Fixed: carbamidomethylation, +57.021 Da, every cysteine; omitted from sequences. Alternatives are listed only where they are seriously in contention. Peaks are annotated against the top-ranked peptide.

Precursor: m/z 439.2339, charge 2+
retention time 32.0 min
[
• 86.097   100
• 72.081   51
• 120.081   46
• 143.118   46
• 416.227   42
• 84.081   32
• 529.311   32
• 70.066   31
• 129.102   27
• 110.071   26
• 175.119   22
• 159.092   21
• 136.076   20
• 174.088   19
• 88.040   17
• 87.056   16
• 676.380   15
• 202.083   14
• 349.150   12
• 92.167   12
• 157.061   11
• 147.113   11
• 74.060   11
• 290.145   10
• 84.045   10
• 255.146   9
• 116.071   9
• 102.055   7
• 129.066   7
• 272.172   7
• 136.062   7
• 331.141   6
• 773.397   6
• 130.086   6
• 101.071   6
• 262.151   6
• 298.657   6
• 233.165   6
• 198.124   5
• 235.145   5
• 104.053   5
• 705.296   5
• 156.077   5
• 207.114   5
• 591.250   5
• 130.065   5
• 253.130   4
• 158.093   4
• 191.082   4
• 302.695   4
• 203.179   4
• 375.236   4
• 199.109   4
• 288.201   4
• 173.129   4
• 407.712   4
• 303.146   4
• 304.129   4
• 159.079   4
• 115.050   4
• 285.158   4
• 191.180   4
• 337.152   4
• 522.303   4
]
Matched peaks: 86.097 immonium L/I | 120.081 immonium F | 416.227 y4+ | 529.311 y5+ | 70.066 immonium P | 175.119 y1+ | 174.088 a2+ | 87.056 a1+ | 676.380 y6+ | 202.083 b2+ | 349.150 b3+ | 255.146 y2-NH3+ | 272.172 y2+ | 331.141 b3-H2O+ | 158.093 y1-NH3+
Putative IDs:
1. NSFLGSPR 99%
Mods: none; Formula: C38H60N12O12; Precursor error: +9.0 ppm; Explained intensity: 44%; Observed mass: 876.453 Da; Residues whose order the peaks leave open: N1-S2, G5-S6

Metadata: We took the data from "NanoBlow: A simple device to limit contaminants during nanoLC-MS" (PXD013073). Species sampled: Mus musculus. Sample conditions: material: brain tryptic digest; dose: 100 ng peptide injected. Protease: trypsin. For these measurements the instrument was Q Exactive and fragmentation was done by HCD.